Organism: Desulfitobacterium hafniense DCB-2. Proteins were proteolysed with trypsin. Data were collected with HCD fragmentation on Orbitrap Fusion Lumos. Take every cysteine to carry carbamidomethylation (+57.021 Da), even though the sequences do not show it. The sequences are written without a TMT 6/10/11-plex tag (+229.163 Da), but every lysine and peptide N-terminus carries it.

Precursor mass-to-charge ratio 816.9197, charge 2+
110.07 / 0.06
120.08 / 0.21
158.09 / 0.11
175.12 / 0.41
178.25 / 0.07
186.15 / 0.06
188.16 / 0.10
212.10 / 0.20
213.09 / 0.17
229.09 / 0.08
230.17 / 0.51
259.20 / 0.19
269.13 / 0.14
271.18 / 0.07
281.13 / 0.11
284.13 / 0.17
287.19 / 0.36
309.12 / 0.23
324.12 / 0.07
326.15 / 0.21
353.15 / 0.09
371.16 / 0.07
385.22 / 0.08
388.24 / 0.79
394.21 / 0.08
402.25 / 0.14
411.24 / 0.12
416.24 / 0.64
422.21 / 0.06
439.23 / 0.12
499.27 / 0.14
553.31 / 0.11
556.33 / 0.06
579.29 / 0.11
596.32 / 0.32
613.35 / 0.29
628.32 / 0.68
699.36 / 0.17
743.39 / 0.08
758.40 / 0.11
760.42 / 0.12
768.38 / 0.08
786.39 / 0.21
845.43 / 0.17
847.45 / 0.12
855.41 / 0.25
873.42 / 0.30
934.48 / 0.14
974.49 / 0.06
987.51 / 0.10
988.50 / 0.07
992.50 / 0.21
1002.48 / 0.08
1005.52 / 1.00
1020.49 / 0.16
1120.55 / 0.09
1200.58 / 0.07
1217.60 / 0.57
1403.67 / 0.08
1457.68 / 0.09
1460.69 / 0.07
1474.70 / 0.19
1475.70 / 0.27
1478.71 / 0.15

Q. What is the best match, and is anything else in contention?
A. GEPDASSFPNGGIR
Match probability: 0.99

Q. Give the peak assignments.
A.
y1 175.12
y4 402.25
y6 613.35
y7 760.42
y8 847.45
y9 934.48
y10 1005.52
y11 1120.55
y12 1217.60
b1 287.19
b2 416.24
b4 628.32
b5 699.36
b6 786.39
b7 873.42
b8 1020.49
y1-NH3 158.09
y2-NH3 271.18
y4-NH3 385.22
y5-NH3 499.27
y6-NH3 596.32
y7-NH3 743.39
y10-H2O 987.51
y10-NH3 988.50
y12-NH3 1200.58
b6-H2O 768.38
b7-H2O 855.41
b8-H2O 1002.48
a1 259.20
a2 388.24
a6 758.40
a7 845.43
a8 992.50
int. PN 212.10
int. PD 213.09
int. NGG 229.09
int. PNG 269.13
int. PDA 284.13
int. PNGG 326.15
int. PDAS 371.16
int. PNGGI 439.23
imm. F 120.08
intact tag 230.17